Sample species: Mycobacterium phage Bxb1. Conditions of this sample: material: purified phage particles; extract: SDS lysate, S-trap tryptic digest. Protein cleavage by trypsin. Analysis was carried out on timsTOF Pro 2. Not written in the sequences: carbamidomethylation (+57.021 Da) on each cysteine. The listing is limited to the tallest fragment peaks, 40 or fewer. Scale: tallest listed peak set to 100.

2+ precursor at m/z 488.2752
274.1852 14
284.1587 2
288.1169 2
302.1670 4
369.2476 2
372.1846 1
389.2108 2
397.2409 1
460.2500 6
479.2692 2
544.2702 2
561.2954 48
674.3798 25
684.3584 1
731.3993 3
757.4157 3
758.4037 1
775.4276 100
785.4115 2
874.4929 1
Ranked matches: {"TVTITADVR": "secure"}
Mods: none; Formula: C41H74N12O15; Share of listed intensity explained: 97%; Backbone bonds with an ion: 7 of 8
Marked peaks:
- 274.1852: y2
- 389.2108: y3
- 460.2500: y4
- 561.2954: y5
- 674.3798: y6
- 775.4276: y7
- 874.4929: y8
- 302.1670: b3
- 372.1846: y3-NH3
- 544.2702: y5-NH3
- 757.4157: y7-H2O
- 758.4037: y7-NH3
- 284.1587: b3-H2O
- 397.2409: b4-H2O
- 684.3584: b7-H2O
- 479.2692: parent-H2O^2
- 288.1169: int(TAD)